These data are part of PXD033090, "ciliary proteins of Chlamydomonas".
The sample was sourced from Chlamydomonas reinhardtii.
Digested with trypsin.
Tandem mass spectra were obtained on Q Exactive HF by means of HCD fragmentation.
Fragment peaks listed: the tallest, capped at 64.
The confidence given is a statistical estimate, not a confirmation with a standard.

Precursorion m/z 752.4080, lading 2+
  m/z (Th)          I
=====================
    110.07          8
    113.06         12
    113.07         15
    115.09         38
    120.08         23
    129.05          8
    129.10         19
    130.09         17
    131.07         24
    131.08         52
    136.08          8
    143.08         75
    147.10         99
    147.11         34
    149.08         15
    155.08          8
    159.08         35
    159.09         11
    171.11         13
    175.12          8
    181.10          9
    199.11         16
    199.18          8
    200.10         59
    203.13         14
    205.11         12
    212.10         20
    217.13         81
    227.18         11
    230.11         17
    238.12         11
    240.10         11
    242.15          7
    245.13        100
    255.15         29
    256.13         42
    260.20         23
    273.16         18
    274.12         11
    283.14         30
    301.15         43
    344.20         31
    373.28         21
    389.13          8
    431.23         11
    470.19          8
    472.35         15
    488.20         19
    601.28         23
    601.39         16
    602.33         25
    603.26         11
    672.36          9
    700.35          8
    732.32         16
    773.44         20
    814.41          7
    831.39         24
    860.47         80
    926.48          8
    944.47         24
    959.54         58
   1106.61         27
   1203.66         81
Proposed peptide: AAGTPFVSGDEVLIK
Conf.: 99%
PTMs: none
Chemical formula: C68H110N16O22
Calculated monoisotopic mass: 1502.7981 Da
Mass error: +2.3 ppm
Bond coverage: 12 of 14
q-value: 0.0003
Specificity: one end was not made by the enzyme
Order not shown by the fragments: G9-D10
Peak labels:
  245.13 int(PF)
  1203.66 y11
  217.13 int(PF-CO)
  860.47 y8
  143.08 b2
  200.10 b3
  959.54 y9
  131.08 int(GT-CO)
  301.15 b4
  256.13 int(GTP)
  115.09 a2
  159.08 int(GT)
  147.11 y1
  344.20 int(PFV)
  283.14 b4-H2O
  1106.61 y10
  602.33 y11 2+
  260.20 y2
  120.08 F immonium
  373.28 y3
  212.10 int(AGT-H2O)
  773.44 y7
  129.10 y1-H2O
  273.16 a4
  130.09 y1-NH3
  230.11 int(AGT)
  601.39 y5
  199.11 int(TP)
  472.35 y4
  171.11 int(TP-CO)
  227.18 int(LI)
  238.12 int(GTP-H2O)
  431.23 int(PFVS)
  181.10 int(TP-H2O)
  672.36 y13-H2O 2+
  199.18 int(LI-CO)
  389.13 int(SGDE)